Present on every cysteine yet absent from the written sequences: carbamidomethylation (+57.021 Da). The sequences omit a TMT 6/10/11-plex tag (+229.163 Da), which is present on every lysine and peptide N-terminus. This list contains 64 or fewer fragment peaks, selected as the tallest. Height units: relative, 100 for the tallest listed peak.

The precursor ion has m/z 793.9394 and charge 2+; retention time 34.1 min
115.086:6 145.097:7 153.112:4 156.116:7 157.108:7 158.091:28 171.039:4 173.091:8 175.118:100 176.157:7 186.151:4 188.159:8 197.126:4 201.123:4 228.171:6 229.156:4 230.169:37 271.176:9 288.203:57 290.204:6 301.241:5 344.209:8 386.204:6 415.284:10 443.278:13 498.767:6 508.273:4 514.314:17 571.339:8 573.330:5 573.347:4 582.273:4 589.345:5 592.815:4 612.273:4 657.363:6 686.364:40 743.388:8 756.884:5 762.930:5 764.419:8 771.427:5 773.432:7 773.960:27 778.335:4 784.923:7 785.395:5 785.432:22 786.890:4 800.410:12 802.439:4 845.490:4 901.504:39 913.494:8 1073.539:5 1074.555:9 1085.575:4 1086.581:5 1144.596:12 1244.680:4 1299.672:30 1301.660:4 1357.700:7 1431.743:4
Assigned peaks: 175.12: y1, 288.20: y2, 573.33: y5, 901.50: y9, 1073.54: y11, 1144.60: y12, 344.21: b1, 443.28: b2, 514.31: b3, 571.34: b4, 686.36: b5, 743.39: b6, 800.41: b7, 913.49: b8, 1085.58: b10, 1299.67: b12, 157.11: y1-H2O, 158.09: y1-NH3, 271.18: y2-NH3, 386.20: y3-NH3, 657.36: y6-NH3, 415.28: a2, 784.92: parent-H2O++, 785.43: parent-NH3++, 145.10: internal-TA-CO, 173.09: internal-TA, 230.17: cleaved tag, 1086.58: b10 isotope
Best candidate: NVAGDGGLTAVDIR 0.99
Modified residues: only the fixed ones
Share of listed intensity explained: 72%
Cleavages seen: 12 of 13
Protein: Expansin-like CBD domain-containing protein (HaLaN_19441, A0A699ZLS4)
Location: 61-74
Measured neutral mass: 1585.864 Da
Order not fixed by the main ion series: V11-D12

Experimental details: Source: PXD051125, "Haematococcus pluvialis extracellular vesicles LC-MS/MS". Experimental condition: organism: Haematococcus pluvialis; material: extracellular vesicles from culture medium; treatment: high light (350 µmol/m2/s) and sodium acetate (45 mM) stress; extract: exosome protein extraction kit, tryptic peptides; method: TMT labelling, HPLC fractionation, LC-MS/MS. Digest: trypsin.